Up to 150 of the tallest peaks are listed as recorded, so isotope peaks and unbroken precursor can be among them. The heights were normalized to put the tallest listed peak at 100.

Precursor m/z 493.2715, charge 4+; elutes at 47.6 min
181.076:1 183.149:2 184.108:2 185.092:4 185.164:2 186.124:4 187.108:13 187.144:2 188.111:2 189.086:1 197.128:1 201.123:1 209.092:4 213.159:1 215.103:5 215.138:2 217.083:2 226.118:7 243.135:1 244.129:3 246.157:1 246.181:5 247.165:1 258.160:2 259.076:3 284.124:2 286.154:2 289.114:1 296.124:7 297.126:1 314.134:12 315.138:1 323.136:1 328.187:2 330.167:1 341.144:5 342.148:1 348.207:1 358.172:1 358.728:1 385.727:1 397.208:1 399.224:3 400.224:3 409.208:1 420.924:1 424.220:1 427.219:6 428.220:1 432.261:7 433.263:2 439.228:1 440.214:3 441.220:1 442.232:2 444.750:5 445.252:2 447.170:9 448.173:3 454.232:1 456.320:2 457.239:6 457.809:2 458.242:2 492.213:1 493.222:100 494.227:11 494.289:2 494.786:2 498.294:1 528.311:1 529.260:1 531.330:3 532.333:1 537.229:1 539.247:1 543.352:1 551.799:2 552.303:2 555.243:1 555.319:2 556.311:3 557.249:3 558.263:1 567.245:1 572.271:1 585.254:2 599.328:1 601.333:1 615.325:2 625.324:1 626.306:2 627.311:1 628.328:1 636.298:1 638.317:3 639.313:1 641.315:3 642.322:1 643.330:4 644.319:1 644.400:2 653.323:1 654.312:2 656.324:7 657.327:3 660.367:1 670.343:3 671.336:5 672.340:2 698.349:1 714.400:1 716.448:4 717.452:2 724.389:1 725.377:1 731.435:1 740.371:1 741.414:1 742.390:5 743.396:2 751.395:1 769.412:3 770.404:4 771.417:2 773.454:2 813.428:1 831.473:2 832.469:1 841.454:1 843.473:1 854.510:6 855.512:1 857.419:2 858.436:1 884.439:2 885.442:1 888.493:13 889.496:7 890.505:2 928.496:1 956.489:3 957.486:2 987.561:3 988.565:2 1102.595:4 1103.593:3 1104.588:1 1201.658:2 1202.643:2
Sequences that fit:
1. VDKPSEIVDVGDK[Carbamidomethyl]VWVK - 90%
Mods: carbamidomethylation on K13 | Calculated monoisotopic mass: 1969.0520 Da | Bonds covered: 11 of 16 | Protein: Zinc finger CCHC domain-containing protein 17 (ZCCHC17, Q9NP64) | Protein positions: 54-70 | Measured neutral mass: 1969.057 Da
Assignments:
246.181 y2
432.261 y3
531.330 y4
716.448 y5
358.728 y5++
831.473 y6
888.493 y7
444.750 y7++
987.561 y8
1102.595 y9
551.799 y9++
1201.658 y10
601.333 y10++
215.103 b2
656.324 b6
769.412 b7
638.317 b6-H2O
751.395 b7-H2O
187.108 a2
628.328 a6
741.414 a7
296.124 internal PSE-H2O
314.134 internal PSE
328.187 internal IVD
330.167 internal SEI
358.172 internal GDK[Carbamidomethyl]
427.219 internal PSEI
442.232 internal KPSE
457.239 internal VGDK[Carbamidomethyl]
641.315 internal PSEIVD
188.111 a2 13C
297.126 internal PSE-H2O 13C
315.138 internal PSE 13C
428.220 internal PSEI 13C
433.263 y3 13C
445.252 y7++ 13C
458.242 internal VGDK[Carbamidomethyl] 13C
532.333 y4 13C
552.303 y9++ 13C
642.322 internal PSEIVD 13C
657.327 b6 13C
717.452 y5 13C
832.469 y6 13C
889.496 y7 13C
890.505 y7 13C2
988.565 y8 13C
1103.593 y9 13C
1104.588 y9 13C2

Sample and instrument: The protease used was trypsin. The instrument in this experiment was Q Exactive; ions were fragmented by HCD.